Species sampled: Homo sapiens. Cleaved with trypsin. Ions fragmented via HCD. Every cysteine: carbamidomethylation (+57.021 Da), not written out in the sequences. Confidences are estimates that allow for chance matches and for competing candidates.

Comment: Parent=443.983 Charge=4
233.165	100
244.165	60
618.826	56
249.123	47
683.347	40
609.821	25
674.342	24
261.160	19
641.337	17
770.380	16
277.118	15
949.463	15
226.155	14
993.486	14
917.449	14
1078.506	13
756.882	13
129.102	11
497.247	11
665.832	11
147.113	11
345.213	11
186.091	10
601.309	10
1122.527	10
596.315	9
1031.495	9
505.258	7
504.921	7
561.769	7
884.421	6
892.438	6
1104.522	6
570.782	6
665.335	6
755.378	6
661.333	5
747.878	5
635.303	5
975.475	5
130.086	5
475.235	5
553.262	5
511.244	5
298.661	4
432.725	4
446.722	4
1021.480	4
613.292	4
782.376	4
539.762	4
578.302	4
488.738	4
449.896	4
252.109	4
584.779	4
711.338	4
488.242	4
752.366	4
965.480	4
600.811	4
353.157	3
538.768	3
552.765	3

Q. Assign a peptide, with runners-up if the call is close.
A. FLFEGQRIADNHTPK (high, 99%)

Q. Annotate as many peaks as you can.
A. [(129.10, "y(1)-H2O"), (130.09, "y(1)-NH3"), (147.11, "y(1)"), (226.16, "y(2)-H2O"), (233.17, "a(2)"), (244.17, "y(2)"), (249.12, "int(FE-CO)"), (252.11, "int(NH)"), (261.16, "b(2)"), (277.12, "int(FE)"), (298.66, "y(5)²⁺"), (345.21, "y(3)"), (353.16, "int(NHT)"), (504.92, "y(13)³⁺"), (505.26, "y(13)³⁺ M+1"), (578.30, "y(5)-H2O"), (596.32, "y(5)"), (609.82, "y(11)-H2O²⁺"), (618.83, "y(11)²⁺"), (674.34, "y(12)-H2O²⁺"), (683.35, "y(12)²⁺"), (711.34, "y(6)"), (747.88, "y(13)-H2O²⁺"), (756.88, "y(13)²⁺"), (782.38, "y(7)")]

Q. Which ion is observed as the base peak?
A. The ion a(2) gives the peak at m/z 233.165; it corresponds to the first 2 residues (FL), charge 1+, minus CO.